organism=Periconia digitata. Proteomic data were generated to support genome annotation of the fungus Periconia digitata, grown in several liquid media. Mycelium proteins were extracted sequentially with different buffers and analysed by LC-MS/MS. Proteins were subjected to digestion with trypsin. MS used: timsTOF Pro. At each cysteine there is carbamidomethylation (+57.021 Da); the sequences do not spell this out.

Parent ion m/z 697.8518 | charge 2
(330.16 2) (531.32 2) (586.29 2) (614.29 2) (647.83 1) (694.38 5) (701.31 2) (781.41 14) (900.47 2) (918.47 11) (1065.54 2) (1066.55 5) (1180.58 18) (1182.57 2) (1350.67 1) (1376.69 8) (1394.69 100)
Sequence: TIDFHSYGVTVR
Estimated confidence: 99%
PTMs: none | Molecular formula: C63H95N17O19 | Precursor mass error: -7.1 ppm | Protein match: Pyruvate decarboxylase (PDIGIT_LOCUS11556, A0A9W4UQC2) | Protein positions: 315-326 | Precursor neutral mass: 1393.689 Da | Residues the ladder does not order: T1-I2, G8-R12
Assignments:
b3: 330.16
y5: 531.32
a5: 586.29
b5: 614.29
y6: 694.38
b6: 701.31
y7: 781.41
y8-18: 900.47
y8: 918.47
y9: 1065.54
y10: 1180.58
parent: 1394.69